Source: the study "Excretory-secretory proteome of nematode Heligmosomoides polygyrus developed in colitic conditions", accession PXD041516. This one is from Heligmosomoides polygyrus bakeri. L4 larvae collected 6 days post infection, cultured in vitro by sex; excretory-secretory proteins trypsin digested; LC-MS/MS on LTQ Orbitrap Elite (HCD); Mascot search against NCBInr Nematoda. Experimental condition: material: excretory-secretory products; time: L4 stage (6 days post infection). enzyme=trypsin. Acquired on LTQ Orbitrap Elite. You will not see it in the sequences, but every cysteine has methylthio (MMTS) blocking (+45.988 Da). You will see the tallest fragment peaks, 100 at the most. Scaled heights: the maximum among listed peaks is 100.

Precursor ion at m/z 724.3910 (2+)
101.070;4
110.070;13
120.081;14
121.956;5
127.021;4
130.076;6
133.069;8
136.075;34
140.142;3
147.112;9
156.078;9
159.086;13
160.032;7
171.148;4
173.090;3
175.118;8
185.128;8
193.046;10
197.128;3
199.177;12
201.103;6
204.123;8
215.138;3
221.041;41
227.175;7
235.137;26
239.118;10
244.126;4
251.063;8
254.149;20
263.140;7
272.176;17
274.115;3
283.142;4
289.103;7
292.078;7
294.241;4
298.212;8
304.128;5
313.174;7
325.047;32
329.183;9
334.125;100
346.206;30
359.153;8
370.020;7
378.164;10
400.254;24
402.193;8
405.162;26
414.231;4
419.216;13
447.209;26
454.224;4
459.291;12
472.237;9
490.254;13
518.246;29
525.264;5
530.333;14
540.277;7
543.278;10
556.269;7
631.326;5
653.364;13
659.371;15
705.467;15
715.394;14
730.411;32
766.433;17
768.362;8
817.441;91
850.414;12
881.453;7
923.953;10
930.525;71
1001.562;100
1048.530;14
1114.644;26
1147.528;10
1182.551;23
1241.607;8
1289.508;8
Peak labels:
101.070 → immonium Q
147.112 → y1
185.128 → internal IA
193.046 → a2
221.041 → b2
227.175 → internal LI
298.212 → internal LIA
329.183 → y3-NH3
334.125 → b3
346.206 → y3
359.153 → internal SAEA
419.216 → a4
447.209 → b4
459.291 → y4
490.254 → a5
518.246 → b5
530.333 → y5
631.326 → b6
659.371 → y6
730.411 → y7
817.441 → y8
930.525 → y9
1001.562 → y10
1114.644 → y11
Ranked matches:
- ACLIALSAEAIQAK | probable
Calculated monoisotopic mass: 1446.7575 Da; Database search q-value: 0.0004; Protein's organism: Heligmosomoides polygyrus; Peptide ends: one end was not made by the enzyme; Order not shown by the fragments: A1-C2, Q12-A13